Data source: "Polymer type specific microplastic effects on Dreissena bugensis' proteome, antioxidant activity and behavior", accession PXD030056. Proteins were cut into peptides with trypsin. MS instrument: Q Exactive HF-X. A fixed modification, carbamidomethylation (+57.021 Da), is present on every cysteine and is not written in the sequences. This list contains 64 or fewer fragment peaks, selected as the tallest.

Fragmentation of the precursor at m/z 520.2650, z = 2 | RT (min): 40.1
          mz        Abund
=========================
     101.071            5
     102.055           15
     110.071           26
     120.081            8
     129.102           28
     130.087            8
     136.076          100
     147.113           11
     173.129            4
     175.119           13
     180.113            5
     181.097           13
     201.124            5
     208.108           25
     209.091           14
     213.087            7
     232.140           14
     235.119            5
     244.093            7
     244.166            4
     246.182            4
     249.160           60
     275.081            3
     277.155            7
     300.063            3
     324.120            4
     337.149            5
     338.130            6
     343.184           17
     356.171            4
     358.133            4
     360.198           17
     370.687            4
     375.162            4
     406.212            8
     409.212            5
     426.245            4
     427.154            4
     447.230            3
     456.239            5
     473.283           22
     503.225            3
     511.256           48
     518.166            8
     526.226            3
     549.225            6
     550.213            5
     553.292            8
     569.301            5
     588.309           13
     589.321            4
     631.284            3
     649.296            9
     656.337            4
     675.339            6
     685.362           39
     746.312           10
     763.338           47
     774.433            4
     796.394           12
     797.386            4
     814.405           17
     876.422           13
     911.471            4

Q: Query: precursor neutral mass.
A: Neutral mass: 1038.515 Da; formula: (m/z − 1.00728) × 2.

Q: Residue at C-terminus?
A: R = arginine.

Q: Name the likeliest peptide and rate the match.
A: QPEPDIQGR
Est. probability: 90%

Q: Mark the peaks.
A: 175.119 [y1]; 232.140 [y2]; 360.198 [y3]; 473.283 [y4]; 588.309 [y5]; 685.362 [y6]; 343.184 [y6^2]; 814.405 [y7]; 796.394 [y7-18]; 797.386 [y7-17]; 447.230 [y8-18^2]; 208.108 [b2-18]; 209.091 [b2-17]; 337.149 [b3-18]; 549.225 [b5-18]; 550.213 [b5-17]; 101.071 [a1]; 511.256 [precursor-18^2]; 102.055 [imm E]